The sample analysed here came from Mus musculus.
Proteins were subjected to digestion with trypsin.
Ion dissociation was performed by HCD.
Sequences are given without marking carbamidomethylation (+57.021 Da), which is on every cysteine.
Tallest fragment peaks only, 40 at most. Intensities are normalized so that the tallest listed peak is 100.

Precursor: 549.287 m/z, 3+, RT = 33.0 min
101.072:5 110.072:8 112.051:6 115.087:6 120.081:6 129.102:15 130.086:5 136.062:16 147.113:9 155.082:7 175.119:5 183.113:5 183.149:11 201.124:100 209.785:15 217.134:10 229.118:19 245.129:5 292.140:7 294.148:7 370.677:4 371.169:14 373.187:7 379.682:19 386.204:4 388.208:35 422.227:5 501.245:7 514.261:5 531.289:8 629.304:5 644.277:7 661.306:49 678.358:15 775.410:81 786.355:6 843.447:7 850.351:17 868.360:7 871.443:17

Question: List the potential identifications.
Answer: GPHPSQGPIPFQQQK
Confidence: 99%

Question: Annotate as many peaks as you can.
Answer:
imm(Q) 101.072
imm(H) 110.072
imm(F) 120.081
y1-H2O 129.102
y1-NH3 130.086
y1 147.113
b2 155.082
internal PF-CO 217.134
internal PF 245.129
b3 292.140
b8-H2O++ 370.677
b8-NH3++ 371.169
internal PFQ 373.187
b8++ 379.682
y3-NH3 386.204
y6++ 388.208
internal PFQQ 501.245
y4-NH3 514.261
y4 531.289
internal PFQQQ 629.304
b7-NH3 644.277
b7 661.306
y5 678.358
y6 775.410
a9 843.447
b9 871.443

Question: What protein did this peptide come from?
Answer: pre-mRNA 3' end processing protein WDR33 (Wdr33, Q8K4P0), residues 886 to 900.

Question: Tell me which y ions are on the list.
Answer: y1, y4, y5 and y6.

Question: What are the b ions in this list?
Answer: b2, b3, b7, b8 and b9.

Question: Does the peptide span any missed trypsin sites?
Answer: Zero.